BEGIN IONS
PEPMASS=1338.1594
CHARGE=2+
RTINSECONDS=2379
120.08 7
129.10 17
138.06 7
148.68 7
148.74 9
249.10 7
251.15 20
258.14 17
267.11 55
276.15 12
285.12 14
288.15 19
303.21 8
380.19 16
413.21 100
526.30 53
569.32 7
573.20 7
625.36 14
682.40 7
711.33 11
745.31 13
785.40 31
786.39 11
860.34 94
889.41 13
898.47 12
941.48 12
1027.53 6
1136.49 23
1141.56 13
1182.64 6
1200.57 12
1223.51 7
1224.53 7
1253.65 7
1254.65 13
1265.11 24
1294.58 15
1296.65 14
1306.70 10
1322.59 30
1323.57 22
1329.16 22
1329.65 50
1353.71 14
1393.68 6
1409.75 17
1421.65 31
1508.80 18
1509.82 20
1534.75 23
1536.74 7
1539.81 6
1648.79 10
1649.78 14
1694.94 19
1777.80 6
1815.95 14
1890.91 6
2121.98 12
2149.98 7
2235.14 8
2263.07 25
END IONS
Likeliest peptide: RMPC[Carbamidomethyl]AEDYLSVVLNQ[Deamidated]LC[Carbamidomethyl]VLHEK (prob. 0.80); else RMPC[Carbamidomethyl]AEDYLSVVLN[Deamidated]QLC[Carbamidomethyl]VLHEK (prob. 0.15)
Same sequence; the site is what is uncertain.
Protein: Albumin (ALB, P02768)
Residues: 469-490
Organism: Homo sapiens
Neutral mass: 2674.304 Da
Peak assignments for the first candidate: y3 at 413.21, b7 at 860.34, int. HE at 267.11, y4 at 526.30, precursor-NH3 2+ at 1329.65, b12 at 1421.65, y6 at 785.40, b11 at 1322.59, b19 at 2263.07, b21 2+ at 1265.11, b9 at 1136.49, b13 at 1534.75, precursor-H2O 2+ at 1329.16, int. LH at 251.15, b2 at 288.15, y2-H2O at 258.14, y1-H2O at 129.10, int. LHE at 380.19, a11 at 1294.58, y5 at 625.36, y11 at 1353.71, y15 at 1815.95, y9 at 1141.56, b6 at 745.31, y10 at 1254.65, b15 2+ at 889.41, y2 at 276.15, b20 2+ at 1200.57, y7 at 898.47, b12 2+ at 711.33, b14 at 1648.79, b10 at 1223.51, int. HE-H2O at 249.10, b18 at 2149.98, int. PC[Carbamidomethyl]AED at 573.20, b15 at 1777.80, y8 at 1027.53, b16 at 1890.91, y13 at 1539.81

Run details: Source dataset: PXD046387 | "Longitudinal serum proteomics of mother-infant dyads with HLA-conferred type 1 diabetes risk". Sample organism: Homo sapiens. Conditions of this sample: material: serum; clinical group: HLA-conferred type 1 diabetes risk. Cleavage enzyme: trypsin. Which instrument and fragmentation? Q Exactive HF and HCD.